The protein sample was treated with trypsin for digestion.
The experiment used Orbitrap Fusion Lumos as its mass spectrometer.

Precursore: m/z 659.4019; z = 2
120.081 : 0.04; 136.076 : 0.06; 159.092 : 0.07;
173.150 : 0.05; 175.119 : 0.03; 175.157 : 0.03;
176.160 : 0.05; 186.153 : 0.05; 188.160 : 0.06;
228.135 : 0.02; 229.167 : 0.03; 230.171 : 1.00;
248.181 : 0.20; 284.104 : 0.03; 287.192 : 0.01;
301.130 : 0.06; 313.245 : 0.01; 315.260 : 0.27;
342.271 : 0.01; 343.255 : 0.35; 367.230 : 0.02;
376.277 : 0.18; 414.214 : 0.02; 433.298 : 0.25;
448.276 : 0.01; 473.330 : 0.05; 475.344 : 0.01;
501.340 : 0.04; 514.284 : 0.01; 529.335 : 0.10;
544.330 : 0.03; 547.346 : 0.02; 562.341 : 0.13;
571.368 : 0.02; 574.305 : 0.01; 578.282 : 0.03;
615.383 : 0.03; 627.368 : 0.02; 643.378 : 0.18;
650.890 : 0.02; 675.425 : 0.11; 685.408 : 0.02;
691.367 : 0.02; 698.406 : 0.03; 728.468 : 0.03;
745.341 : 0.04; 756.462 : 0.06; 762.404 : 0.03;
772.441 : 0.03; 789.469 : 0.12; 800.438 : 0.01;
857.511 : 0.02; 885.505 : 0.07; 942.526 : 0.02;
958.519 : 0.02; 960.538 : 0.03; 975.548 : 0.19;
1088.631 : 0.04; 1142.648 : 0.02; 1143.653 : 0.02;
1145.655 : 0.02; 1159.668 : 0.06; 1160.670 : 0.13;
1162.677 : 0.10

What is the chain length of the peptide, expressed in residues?
A total of 7 residues.

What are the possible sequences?
1. [TMT6plex]-IWNLEGK[TMT6plex]	firm, 99%

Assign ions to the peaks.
{"159.092": "Imm-W", "228.135": "internal-NL", "230.171": "intact tag", "301.130": "internal-WN", "315.260": "a1", "343.255": "b1", "376.277": "y1", "414.214": "internal-WNL", "433.298": "y2", "501.340": "a2", "529.335": "b2", "544.330": "y3-H2O", "562.341": "y3", "615.383": "a3", "643.378": "b3", "650.890": "precursor-NH3^2", "675.425": "y4", "728.468": "a4", "756.462": "b4", "772.441": "y5-NH3", "789.469": "y5", "857.511": "a5", "885.505": "b5", "942.526": "b6", "958.519": "y6-NH3", "975.548": "y6"}

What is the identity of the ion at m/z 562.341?
m/z 562.341, ion y3, the last 3 residues (EGK), charge 1+.

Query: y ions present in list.
y1, y2, y3, y4, y5 and y6.

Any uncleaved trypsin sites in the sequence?
None present.